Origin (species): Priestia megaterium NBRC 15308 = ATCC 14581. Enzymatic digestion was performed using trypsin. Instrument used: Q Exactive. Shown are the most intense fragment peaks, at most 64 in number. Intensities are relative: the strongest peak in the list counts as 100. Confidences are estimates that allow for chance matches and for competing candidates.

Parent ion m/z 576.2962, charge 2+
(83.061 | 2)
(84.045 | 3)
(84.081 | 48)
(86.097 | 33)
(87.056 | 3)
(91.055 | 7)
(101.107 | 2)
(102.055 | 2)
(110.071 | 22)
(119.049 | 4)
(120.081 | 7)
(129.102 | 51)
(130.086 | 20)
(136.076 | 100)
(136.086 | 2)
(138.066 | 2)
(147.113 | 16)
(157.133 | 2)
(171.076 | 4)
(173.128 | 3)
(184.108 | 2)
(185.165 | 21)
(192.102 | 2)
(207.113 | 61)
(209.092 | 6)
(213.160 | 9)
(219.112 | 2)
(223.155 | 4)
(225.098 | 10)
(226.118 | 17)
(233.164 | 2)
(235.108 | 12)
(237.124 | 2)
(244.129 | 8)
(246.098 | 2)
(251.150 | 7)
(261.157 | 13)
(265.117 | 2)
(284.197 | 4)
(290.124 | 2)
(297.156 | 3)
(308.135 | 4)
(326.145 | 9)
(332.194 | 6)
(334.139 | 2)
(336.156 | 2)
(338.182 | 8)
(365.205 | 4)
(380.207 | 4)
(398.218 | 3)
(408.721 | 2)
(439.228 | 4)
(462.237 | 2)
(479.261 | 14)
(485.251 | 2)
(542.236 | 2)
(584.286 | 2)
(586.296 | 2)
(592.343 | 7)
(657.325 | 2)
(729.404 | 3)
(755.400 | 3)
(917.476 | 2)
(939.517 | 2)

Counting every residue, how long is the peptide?
A total of 10 residues.

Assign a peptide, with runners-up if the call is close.
1. AYTSHLFANK 0.99

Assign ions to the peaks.
147.113	y1+
261.157	y2+
332.194	y3+
479.261	y4+
592.343	y5+
729.404	y6+
365.205	y6++
408.721	y7++
917.476	y8+
235.108	b2+
336.156	b3+
129.102	y1-H2O+
130.086	y1-NH3+
244.129	y2-NH3+
462.237	y4-NH3+
542.236	b5-H2O+
207.113	a2+
219.112	int(FA)
223.155	int(HL-CO)
225.098	int(SH)
237.124	int(YT-CO)
251.150	int(HL)
265.117	int(YT)
308.135	int(TSH-H2O)
326.145	int(TSH)
338.182	int(SHL)
398.218	int(HLF)
439.228	int(TSHL)
485.251	int(SHLF)
84.081	imm(K-NH3)
86.097	imm(L/I)
87.056	imm(N)
101.107	imm(K)
110.071	imm(H)
120.081	imm(F)
136.076	imm(Y)